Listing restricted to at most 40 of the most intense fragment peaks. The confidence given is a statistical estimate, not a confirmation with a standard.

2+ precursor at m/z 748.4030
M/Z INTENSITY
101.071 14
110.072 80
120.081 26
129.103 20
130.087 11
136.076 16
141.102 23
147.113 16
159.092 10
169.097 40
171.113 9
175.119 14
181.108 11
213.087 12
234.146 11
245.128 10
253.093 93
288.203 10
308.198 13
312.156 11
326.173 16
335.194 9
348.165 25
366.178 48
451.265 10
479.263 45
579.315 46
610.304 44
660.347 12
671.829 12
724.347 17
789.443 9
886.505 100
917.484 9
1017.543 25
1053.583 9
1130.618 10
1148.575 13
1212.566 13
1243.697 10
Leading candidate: HDIIMPPLPFTSK
Conf.: confident, 99%
Alternative assignments: -
PTMs: none
Calculated mass: 1494.7905 Da
Precursor error: +0.7 ppm
Protein's organism: Homo sapiens
Precursor neutral mass: 1494.791 Da
Residues the ladder does not order: H1-D2, P7-L8, P9-F10
Fragment assignments:
110.07	immonium H
120.08	immonium F
129.10	y1-H2O
130.09	y1-NH3
147.11	y1
234.15	y2
245.13	internal-PF
253.09	b2
308.20	internal-PPL
335.19	y3
348.17	b3-H2O
366.18	b3
451.27	a4
479.26	b4
579.32	y5
610.30	b5
789.44	y7
886.51	y8
917.48	b8
1017.54	y9
1130.62	y10

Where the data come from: Source organism: Homo sapiens. Sample details: material: cells; extract: HLA class I bound peptides (immunoprecipitation); fraction: SCX fraction 2. Frag. method: HCD.